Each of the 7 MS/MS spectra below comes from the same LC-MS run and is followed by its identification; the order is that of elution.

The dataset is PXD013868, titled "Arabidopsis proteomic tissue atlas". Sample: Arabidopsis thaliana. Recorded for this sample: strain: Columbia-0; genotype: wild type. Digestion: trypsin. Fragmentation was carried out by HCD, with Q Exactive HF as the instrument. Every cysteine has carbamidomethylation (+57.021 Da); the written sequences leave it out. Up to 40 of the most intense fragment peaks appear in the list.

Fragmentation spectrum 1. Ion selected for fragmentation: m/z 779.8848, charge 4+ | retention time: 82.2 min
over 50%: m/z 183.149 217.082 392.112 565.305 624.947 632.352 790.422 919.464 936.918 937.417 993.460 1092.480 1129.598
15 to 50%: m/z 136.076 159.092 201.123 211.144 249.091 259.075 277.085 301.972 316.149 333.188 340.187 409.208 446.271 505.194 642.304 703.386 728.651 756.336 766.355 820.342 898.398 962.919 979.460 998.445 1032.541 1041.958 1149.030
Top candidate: GSESDVHHPVVSHEFGNGLPIESAWIGTR as its M+2 isotope
Estimated confidence: high
Formula: C137H204N40O44
Observed mass: 3115.510 Da (M+2 peak)
Residues whose order the peaks leave open: G1-G18, G27-R29
Annotated peaks:
  159.092 imm W
  183.149 int. LP-CO
  211.144 int. LP
  217.082 int. SE
  333.188 y3
  340.187 int. PIE
  446.271 y4
  565.305 y10++
  624.947 b18+++
  632.352 y5
  703.386 y6
  790.422 y7
  919.464 y8
  936.918 b18++
  937.417 b18++ isotope
  993.460 b19++
  1032.541 y9
  1129.598 y10

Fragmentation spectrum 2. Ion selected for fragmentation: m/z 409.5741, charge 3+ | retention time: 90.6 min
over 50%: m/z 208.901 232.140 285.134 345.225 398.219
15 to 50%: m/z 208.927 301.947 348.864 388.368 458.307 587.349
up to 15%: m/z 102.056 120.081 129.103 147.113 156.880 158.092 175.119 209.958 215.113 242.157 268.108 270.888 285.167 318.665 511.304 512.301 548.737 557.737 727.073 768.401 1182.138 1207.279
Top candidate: FHIIQELLGR as its M+1 isotope
Estimated confidence: very high
Formula: C57H92N16O14
Observed mass: 1225.700 Da (M+1 peak)
Residues whose order the peaks leave open: F1-H2
Annotated peaks:
  102.056 imm E
  120.081 imm F
  158.092 y1-NH3
  175.119 y1
  215.113 y2-NH3
  232.140 y2
  285.134 b2
  345.225 y3
  398.219 b3
  458.307 y4
  511.304 b4
  587.349 y5
  768.401 b6

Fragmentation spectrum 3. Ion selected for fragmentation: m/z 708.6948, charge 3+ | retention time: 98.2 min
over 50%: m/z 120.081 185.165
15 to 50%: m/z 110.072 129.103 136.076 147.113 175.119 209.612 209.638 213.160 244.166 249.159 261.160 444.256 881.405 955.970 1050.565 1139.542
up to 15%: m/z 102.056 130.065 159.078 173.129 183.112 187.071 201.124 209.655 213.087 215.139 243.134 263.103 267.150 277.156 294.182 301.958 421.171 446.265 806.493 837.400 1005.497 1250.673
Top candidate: IVGDMDLESIEDGSFVLKR as its M+1 isotope
Estimated confidence: high
Formula: C92H151N23O32S
Observed mass: 2123.063 Da (M+1 peak)
Residues whose order the peaks leave open: G3-E8, S9-I10, E11-D12, G13-K18
Annotated peaks:
  102.056 imm E
  120.081 imm F
  173.129 int. SI-CO
  175.119 y1
  183.112 int. SI-H2O
  185.165 a2
  201.124 int. SI
  213.160 b2
  215.139 int. LE-CO
  243.134 int. LE
  806.493 y7
  955.970 y17++
  1005.497 y18++
  1050.565 y9
  1250.673 y11

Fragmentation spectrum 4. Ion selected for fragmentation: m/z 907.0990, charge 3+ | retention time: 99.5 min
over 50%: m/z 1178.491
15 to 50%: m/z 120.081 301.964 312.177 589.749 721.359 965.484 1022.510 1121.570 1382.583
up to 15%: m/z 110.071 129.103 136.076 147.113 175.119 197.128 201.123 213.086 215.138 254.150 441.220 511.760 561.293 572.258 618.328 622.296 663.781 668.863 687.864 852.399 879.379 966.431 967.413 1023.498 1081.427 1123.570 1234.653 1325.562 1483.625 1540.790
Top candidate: AGENHLVMLGVLTGFPDSGSYMEHR as its M+2 isotope
Estimated confidence: very high
Formula: C118H181N33O37S2
Observed mass: 2718.275 Da (M+2 peak)
Residues whose order the peaks leave open: A1-L6, D17-S18, G19-Y21
Annotated peaks:
  110.071 imm H
  120.081 imm F
  136.076 imm Y
  175.119 y1
  197.128 int. LT-H2O
  213.086 int. PD
  215.138 int. LT
  312.177 y2
  441.220 y3
  511.760 b10++
  561.293 b11++
  572.258 y4
  589.749 y10++
  622.296 b6
  687.864 b14-H2O++
  721.359 b7
  852.399 b8
  879.379 y7
  965.484 b9
  1022.510 b10
  1081.427 y9
  1121.570 b11
  1178.491 y10
  1234.653 b12
  1325.562 y11
  1382.583 y12
  1483.625 y13

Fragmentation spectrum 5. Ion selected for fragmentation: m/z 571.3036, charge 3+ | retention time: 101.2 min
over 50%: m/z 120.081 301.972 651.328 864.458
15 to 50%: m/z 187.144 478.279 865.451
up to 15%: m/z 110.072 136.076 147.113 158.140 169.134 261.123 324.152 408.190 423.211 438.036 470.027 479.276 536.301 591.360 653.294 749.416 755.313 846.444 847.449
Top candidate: HWVLDPVDGTLGFVR as its M+1 isotope
Estimated confidence: very high
Formula: C80H119N21O21
Observed mass: 1710.889 Da (M+1 peak)
Residues whose order the peaks leave open: H1-W2, P6-V7, D8-T10, G12-R15
Annotated peaks:
  110.072 imm H
  120.081 imm F
  324.152 b2
  423.211 b3
  478.279 y4
  536.301 b4
  591.360 y5
  651.328 b5
  846.444 y8-H2O
  847.449 b7
  864.458 y8

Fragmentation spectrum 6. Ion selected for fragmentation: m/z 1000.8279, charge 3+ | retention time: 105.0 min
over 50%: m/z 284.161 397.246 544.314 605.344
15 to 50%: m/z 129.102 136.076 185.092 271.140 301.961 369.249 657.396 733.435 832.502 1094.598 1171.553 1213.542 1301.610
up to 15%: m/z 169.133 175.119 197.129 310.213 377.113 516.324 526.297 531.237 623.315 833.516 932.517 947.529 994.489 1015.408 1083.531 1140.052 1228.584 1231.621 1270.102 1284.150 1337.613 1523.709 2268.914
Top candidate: SPVIFIGTGEHM[Oxidation]DEFEVFDVKPFVSR as its M+2 isotope
Estimated confidence: high
Formula: C138H204N32O41S
Observed mass: 2999.462 Da (M+2 peak)
Residues whose order the peaks leave open: S1-P2, G7-V17, P22-S25
Annotated peaks:
  169.133 int. PV-CO
  175.119 y1
  185.092 b2
  197.129 int. PV
  284.161 b3
  310.213 int. PVI
  369.249 a4
  397.246 b4
  526.297 b5-H2O
  544.314 b5
  605.344 y5
  657.396 b6
  733.435 y6
  832.502 y7
  947.529 y8
  994.489 parent-NH3+++
  1094.598 y9
  1301.610 y22++

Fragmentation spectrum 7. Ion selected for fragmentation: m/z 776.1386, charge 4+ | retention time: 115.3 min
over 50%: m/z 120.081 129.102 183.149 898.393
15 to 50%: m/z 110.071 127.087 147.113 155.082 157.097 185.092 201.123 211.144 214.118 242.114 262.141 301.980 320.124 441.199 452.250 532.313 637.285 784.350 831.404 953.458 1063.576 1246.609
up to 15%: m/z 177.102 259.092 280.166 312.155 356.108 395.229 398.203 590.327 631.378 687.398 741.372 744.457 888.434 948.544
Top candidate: GVGPSPIPVDEFSLHKLEDAINFM[Oxidation]LDDK as its M+2 isotope
Estimated confidence: high
Formula: C139H215N33O45S
Observed mass: 3100.525 Da (M+2 peak)
Residues whose order the peaks leave open: G1-V2, P4-S5, P6-I7, P8-I21, M24-D26
Annotated peaks:
  110.071 imm H
  120.081 imm F
  127.087 int. GP-CO
  129.102 a2
  147.113 y1
  155.082 int. GP
  157.097 b2
  183.149 int. PI-CO
  185.092 int. PS
  201.123 int. SL
  211.144 int. PI
  214.118 b3
  242.114 int. GPS
  262.141 y2
  312.155 int. PVD
  395.229 int. PSPI
  398.203 b5
  441.199 int. PVDE
  590.327 b7-H2O
  637.285 y5
  784.350 y6
  831.404 y21+++
  898.393 y7
  1246.609 y21++